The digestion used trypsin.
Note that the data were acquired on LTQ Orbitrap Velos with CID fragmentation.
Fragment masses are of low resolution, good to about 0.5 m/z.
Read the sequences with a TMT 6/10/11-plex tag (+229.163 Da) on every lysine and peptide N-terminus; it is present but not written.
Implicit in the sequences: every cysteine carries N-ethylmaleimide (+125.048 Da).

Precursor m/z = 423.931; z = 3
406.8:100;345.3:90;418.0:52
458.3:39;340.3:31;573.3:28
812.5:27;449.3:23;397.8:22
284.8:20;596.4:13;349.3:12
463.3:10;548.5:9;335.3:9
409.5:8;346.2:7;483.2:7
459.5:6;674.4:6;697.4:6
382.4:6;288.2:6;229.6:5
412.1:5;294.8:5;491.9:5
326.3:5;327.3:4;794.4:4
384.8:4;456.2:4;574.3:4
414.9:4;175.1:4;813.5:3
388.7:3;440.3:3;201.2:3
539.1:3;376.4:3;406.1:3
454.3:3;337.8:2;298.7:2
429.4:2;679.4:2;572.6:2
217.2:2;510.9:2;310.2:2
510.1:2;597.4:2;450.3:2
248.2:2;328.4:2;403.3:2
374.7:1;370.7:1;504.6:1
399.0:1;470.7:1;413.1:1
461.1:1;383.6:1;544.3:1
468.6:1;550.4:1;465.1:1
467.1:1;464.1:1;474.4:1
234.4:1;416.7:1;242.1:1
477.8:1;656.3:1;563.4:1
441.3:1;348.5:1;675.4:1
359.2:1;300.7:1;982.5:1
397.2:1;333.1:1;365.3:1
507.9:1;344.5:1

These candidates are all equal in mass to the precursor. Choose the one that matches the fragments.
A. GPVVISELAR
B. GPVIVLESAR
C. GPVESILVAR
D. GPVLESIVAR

The answer is GPVLESIVAR, option D.

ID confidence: confident, 98%
Fragment assignments: 175.1 is y1, 337.8 is y6++, 345.3 is y3, 397.8 is b6-H2O++, 406.8 is b6++, 418.0 is prec-H2O+++, 440.3 is y4-H2O, 441.3 is y4-H2O iso1, 454.3 is b7-H2O++, 458.3 is y4, 459.5 is y4 iso1, 463.3 is b7++, 548.5 is b9++, 596.4 is b4, 597.4 is b4 iso1, 674.4 is y6, 675.4 is y6 iso1, 794.4 is b6-H2O, 812.5 is b6, 813.5 is b6 iso1